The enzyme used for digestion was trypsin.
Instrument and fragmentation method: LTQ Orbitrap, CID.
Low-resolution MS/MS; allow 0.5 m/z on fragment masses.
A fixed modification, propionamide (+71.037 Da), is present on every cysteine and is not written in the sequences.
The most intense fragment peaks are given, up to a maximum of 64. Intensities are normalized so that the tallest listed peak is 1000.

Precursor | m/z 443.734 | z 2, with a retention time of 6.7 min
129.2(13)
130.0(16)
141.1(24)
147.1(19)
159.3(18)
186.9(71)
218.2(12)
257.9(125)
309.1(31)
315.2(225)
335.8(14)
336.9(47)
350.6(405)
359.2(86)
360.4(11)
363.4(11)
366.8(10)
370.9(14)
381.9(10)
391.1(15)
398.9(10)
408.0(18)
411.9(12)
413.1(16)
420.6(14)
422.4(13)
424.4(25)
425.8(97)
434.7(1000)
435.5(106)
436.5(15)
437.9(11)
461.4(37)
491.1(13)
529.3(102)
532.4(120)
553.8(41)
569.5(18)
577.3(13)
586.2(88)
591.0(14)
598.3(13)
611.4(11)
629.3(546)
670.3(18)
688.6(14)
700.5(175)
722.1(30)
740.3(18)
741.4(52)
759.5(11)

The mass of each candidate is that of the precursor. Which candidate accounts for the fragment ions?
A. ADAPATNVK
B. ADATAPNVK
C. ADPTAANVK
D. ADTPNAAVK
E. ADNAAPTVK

A. A count of matched b and y ions gives 13 for A, 11 for B, 7 for C, 6 for D and 8 for E.

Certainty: secure
Fragment annotation:
y4 461.4
y5 532.4
y6 629.3
y6^2+ 315.2
y7 700.5
y7^2+ 350.6
b2 186.9
b3 or y5-H2O^2+ 257.9
precursor-H2O^2+ 434.7